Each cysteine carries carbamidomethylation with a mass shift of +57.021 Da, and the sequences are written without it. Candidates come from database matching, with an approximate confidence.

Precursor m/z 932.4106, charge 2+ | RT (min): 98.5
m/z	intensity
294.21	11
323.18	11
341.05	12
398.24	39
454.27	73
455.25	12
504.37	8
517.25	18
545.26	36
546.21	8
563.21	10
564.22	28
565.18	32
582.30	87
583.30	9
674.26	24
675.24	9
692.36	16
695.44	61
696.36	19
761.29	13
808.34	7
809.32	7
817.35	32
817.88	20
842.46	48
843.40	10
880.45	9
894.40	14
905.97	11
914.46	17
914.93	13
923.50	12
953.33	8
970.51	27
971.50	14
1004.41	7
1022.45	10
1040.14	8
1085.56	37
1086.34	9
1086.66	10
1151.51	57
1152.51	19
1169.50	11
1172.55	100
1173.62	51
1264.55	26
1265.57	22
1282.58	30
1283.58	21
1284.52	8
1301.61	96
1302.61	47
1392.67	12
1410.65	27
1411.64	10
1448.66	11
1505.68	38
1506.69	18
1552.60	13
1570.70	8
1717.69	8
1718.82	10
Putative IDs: {"ETQGFESDQFLQCFK": 0.99}
Mass error: -4.2 ppm
Matched intensity: 82%
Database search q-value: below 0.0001
Species: Prymnesium parvum
Order not fixed by the main ion series: E1-T2
Ions assigned:
  294.21 y2+ +FK
  454.27 y3+ +C
  582.30 y4+ +Q
  695.44 y5+ +L
  842.46 y6+ +F
  970.51 y7+ +Q
  1085.56 y8+ +D
  1172.55 y9+ +S
  1301.61 y10+ +E
  1448.66 y11+ +F
  1505.68 y12+ +G
  817.35 y13++ +Q
  563.21 b5+
  692.36 b6+ +E
  894.40 b8+ +SD
  1022.45 b9+ +Q
  1169.50 b10+ +F
  1282.58 b11+ +L
  1410.65 b12+ +Q
  1570.70 b13+ +C
  1717.69 b14+ +F
  564.22 y4-H2O+
  808.34 y13-H2O++
  341.05 b3-H2O+
  398.24 b4-H2O+
  545.26 b5-H2O+
  674.26 b6-H2O+
  761.29 b7-H2O+
  1004.41 b9-H2O+
  1151.51 b10-H2O+
  1264.55 b11-H2O+
  1392.67 b12-H2O+
  1552.60 b13-H2O+
  923.50 prec-H2O++
  455.25 y3+ 13C
  583.30 y4+ 13C
  696.36 y5+ 13C
  843.40 y6+ 13C
  971.50 y7+ 13C
  1173.62 y9+ 13C
  1302.61 y10+ 13C
  1411.64 b12+ 13C
  1506.69 y12+ 13C
  1718.82 b14+ 13C

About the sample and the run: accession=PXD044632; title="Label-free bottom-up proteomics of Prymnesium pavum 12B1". Origin (species): Prymnesium parvum. Sample details: strain: 12B1; material: lyophilized cell pellet; extract: tryptic peptides (urea/SDS lysate). The sample was digested using trypsin. Fragmentation was carried out by CID, with Orbitrap Fusion as the instrument. Fragment m/z values are accurate only to about 0.5.